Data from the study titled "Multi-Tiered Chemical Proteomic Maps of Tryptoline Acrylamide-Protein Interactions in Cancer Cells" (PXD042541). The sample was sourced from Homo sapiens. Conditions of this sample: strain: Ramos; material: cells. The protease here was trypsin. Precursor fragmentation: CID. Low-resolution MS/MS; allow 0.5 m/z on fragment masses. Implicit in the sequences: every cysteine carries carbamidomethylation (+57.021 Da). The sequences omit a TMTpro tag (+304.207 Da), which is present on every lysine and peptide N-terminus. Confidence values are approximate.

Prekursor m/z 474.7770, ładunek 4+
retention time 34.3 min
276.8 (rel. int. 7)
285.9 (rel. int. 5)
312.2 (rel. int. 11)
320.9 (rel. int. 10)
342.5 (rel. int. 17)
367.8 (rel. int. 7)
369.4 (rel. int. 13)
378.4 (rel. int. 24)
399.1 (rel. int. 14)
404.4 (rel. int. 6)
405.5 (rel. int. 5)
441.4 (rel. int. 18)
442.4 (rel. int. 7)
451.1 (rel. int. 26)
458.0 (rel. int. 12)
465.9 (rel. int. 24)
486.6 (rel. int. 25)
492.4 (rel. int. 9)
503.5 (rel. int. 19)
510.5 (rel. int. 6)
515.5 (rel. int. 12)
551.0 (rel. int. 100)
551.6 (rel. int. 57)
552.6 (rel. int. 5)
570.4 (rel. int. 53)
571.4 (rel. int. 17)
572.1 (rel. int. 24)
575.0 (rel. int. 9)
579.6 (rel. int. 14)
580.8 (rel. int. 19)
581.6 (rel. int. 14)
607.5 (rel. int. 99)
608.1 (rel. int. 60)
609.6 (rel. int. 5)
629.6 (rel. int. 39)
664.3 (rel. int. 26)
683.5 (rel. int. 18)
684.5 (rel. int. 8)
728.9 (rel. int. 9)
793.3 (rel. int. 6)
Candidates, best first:
1. KYAELLEEHR	0.99
Modifications: only the fixed ones
Formula: C73[13C]14H140N18[15N]4O24
Monoisotopic mass: 1895.0762 Da
Backbone bonds with an ion: 9 of 9
Protein match: Alpha-taxilin (TXLNA, P40222)
Protein positions: 195-204
Precursor neutral mass: 1895.079 Da
Order not shown by the fragments: none
Fragment annotation:
* 285.9 = y4(2+)
* 312.2 = y2
* 342.5 = y5(2+)
* 369.4 = b1(2+)
* 399.1 = y6(2+)
* 441.4 = y3
* 442.4 = y3 M+1
* 451.1 = b2(2+)
* 486.6 = b3(2+)
* 551.0 = b4(2+)
* 570.4 = y4
* 571.4 = y4 M+1
* 575.0 = b9(3+)
* 580.8 = y9(2+)
* 607.5 = b5(2+)
* 664.3 = b6(2+)
* 683.5 = y5
* 684.5 = y5 M+1
* 793.3 = b8(2+)